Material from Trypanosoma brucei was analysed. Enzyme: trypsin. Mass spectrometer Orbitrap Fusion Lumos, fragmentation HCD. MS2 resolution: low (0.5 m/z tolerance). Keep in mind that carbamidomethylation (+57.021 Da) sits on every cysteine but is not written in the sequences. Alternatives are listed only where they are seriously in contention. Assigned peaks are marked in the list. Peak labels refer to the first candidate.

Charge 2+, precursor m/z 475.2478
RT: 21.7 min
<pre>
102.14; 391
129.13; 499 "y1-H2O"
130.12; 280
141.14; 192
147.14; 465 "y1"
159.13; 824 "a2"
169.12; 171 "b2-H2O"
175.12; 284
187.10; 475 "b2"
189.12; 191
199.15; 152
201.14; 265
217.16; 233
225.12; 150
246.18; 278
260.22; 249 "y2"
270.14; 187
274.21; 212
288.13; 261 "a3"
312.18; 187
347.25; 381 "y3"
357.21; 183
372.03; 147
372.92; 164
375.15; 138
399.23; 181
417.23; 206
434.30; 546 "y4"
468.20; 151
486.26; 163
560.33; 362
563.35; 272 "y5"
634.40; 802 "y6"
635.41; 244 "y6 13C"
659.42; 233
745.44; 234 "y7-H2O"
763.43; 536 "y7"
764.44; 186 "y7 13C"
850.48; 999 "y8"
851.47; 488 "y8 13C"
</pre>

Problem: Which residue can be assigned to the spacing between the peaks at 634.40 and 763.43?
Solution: Gap of 129.03 observed, consistent with residue mass 129.04 for glutamate (E).

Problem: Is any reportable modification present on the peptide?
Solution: No, none.

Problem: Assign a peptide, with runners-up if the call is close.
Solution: VSEAESSIK
Probability: 99%
Close rivals: none

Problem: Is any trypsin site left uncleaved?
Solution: None were missed.

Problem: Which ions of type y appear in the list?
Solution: y1, y2, y3, y4, y5, y6, y7 and y8.